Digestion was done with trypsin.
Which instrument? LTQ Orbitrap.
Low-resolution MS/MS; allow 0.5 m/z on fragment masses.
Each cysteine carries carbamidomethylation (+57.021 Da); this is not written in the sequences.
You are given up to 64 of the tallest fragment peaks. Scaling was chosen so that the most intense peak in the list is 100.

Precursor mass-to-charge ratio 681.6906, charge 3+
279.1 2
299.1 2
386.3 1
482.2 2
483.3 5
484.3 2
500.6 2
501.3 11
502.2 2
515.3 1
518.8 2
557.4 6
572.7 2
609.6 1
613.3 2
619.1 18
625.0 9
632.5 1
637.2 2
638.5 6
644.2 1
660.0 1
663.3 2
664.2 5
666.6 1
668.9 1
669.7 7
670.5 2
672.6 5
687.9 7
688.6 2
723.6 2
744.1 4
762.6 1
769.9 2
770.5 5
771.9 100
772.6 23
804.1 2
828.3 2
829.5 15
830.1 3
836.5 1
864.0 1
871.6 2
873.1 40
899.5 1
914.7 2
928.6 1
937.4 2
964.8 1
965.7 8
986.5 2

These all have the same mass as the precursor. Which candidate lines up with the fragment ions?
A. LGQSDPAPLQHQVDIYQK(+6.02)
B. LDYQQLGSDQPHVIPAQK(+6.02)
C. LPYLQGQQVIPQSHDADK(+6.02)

A, sequence LGQSDPAPLQHQVDIYQK(+6.02). Matched b and y ion counts: 19 for A, 3 for B and 3 for C.

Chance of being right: 99%
Assigned peaks: b5-H2O 483.3 | b5-H2O 13C 484.3 | b5 501.3 | b5 13C 502.2 | y4 557.4 | b12++ 637.2 | b7 669.7 | b7 13C 670.5 | y5 672.6 | b14++ 744.1 | y13++ or y6 771.9 | y14++ 829.5 | y15++ 873.1 | y17++ 965.7